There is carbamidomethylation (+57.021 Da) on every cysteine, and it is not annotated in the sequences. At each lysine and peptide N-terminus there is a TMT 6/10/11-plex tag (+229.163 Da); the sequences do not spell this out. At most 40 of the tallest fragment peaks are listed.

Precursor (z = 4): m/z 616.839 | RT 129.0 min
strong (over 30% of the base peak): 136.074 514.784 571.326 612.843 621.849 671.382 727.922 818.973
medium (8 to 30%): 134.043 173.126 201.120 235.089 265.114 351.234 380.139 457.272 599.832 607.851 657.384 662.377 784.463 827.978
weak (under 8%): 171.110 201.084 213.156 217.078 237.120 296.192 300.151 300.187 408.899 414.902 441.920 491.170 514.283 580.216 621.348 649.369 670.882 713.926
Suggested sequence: GGKPDDITVLLSIVAEYTD
How sure: firm
Modifications: only the fixed ones | Chemical formula: C105[13C]8H184N22[15N]2O36 | Intensity explained: 88% | Bonds covered: 11 of 18 | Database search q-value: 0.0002 | Protein: Protein phosphatase PTC7 homolog (Pptc7, Q6NVE9) | Protein's organism: Mus musculus | Stretches of unproven order: G1-K3, P4-D5, I13-Y17
Assignments: 134.043 -> y1; 136.074 -> imm(Y); 171.110 -> internal VA; 173.126 -> internal TV-CO; 201.084 -> internal AE; 201.120 -> internal TV; 213.156 -> internal VL; 217.078 -> y2-H2O; 235.089 -> y2; 237.120 -> internal YT-CO; 265.114 -> internal YT; 300.151 -> internal VAE; 300.187 -> internal SIV; 351.234 -> b3^2; 380.139 -> y3-H2O; 457.272 -> b5^2; 514.784 -> b6^2; 571.326 -> b7^2; 580.216 -> y5-H2O; 612.843 -> b8-H2O^2; 621.849 -> b8^2; 662.377 -> b9-H2O^2; 671.382 -> b9^2; 727.922 -> b10^2; 784.463 -> b11^2; 818.973 -> b12-H2O^2; 827.978 -> b12^2

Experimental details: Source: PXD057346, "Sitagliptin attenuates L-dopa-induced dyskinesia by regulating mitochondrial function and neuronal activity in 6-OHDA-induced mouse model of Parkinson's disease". Source species: Mus musculus. Sample details: run type: fraction series; material: striatum; mixed conditions: vehicle + L-dopa and sitagliptin + L-dopa; fraction: fraction 11. Proteolysis: trypsin. Mass spectrometer Orbitrap Exploris 240, fragmentation HCD.